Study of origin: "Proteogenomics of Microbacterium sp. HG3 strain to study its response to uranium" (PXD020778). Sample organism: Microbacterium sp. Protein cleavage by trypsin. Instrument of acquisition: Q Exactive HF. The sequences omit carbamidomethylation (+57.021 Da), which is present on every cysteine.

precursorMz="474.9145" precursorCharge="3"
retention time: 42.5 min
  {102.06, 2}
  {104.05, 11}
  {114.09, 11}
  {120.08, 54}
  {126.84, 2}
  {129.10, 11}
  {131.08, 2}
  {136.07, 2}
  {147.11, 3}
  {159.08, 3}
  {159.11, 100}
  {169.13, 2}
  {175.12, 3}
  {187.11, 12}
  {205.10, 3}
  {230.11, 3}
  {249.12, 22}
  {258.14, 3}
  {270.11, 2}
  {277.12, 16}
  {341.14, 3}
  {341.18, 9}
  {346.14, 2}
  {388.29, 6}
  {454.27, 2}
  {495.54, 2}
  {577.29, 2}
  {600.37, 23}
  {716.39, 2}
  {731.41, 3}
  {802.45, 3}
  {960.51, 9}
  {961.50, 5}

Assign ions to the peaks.
147.11 is y(1); 388.29 is y(3); 600.37 is y(5); 731.41 is y(6); 802.45 is y(7); 960.51 is y(9); 187.11 is b(2); 129.10 is y(1)-H2O; 159.11 is a(2); 131.08 is internal SA-CO; 159.08 is internal SA; 230.11 is internal SAA; 249.12 is internal FE-CO; 277.12 is internal FE; 341.18 is internal PDK; 102.06 is immonium E; 104.05 is immonium M; 120.08 is immonium F

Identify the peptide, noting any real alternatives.
SVFESAAMPDKLK
Probability: 99%
Next best: n/a

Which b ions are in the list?
b2.